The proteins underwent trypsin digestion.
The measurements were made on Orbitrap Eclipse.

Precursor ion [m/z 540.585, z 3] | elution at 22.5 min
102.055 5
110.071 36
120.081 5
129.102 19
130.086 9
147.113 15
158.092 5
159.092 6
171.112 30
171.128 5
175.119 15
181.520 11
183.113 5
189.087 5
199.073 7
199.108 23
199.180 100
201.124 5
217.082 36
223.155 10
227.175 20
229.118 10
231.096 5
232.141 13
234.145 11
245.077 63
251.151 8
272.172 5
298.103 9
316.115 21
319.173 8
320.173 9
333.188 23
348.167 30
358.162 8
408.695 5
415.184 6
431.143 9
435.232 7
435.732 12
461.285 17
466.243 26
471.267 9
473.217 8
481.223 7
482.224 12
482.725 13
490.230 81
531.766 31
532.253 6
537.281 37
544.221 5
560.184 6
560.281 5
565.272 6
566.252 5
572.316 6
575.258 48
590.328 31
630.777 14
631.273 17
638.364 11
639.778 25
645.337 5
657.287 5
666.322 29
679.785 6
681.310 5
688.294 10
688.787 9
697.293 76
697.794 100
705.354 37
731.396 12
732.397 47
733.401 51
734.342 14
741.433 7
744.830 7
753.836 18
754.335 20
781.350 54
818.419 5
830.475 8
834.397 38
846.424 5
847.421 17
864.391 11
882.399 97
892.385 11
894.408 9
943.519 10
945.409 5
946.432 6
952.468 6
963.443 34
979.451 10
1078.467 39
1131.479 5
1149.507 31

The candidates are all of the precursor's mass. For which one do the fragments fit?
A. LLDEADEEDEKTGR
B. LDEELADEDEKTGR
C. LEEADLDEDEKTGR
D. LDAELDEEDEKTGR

(A)
Count the b and y ions that match: 16 for A, 10 for B, 9 for C and 12 for D.

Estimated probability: 99%
Fragment annotation:
102.055	imm(E)
158.092	y1-17
175.119	y1
199.180	a2
227.175	b2
232.141	y2
298.103	int DEA-18
316.115	int DEA
333.188	y3
358.162	int LDE
408.695	y7-18^2
431.143	int DEAD
461.285	y4
473.217	y8-18^2
482.224	y8^2
482.725	y8^2+i
566.252	y10-18^2
572.316	y5-18
575.258	y10^2
590.328	y5
630.777	y11-18^2
631.273	y11-18^2+i
639.778	y11^2
697.293	y12^2
697.794	y12^2+i
705.354	y6
744.830	y13-18^2
753.836	y13^2
754.335	y13^2+i
834.397	y7
963.443	y8
1078.467	y9
1149.507	y10